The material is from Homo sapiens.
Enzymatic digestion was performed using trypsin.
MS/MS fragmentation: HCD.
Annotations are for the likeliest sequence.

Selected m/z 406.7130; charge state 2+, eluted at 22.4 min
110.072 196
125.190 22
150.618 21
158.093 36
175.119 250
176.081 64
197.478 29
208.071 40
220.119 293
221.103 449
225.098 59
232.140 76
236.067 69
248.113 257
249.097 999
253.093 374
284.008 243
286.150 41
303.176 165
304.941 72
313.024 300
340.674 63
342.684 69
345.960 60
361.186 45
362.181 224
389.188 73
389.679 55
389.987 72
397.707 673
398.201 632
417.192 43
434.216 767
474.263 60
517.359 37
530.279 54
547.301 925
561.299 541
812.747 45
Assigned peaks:
mz,ion
249.097,b2-17
547.301,y4
434.216,y3
397.707,prec-18(2+)
398.201,prec-17(2+)
248.113,b2-18
175.119,y1
362.181,b3-17
110.072,imm. H
303.176,y2
342.684,y5(2+)
530.279,y4-17
417.192,y3-17
286.150,y2-17
158.093,y1-17
Ranking:
1. QHIMQR | firm
Mods: none; Formula: C33H57N13O9S; Precursor mass error: -1.0 ppm; Share of listed intensity explained: 63%; Cleavages seen: 5 of 5; Taxon: Homo sapiens; Observed mass: 811.411 Da; Residues the ladder does not order: none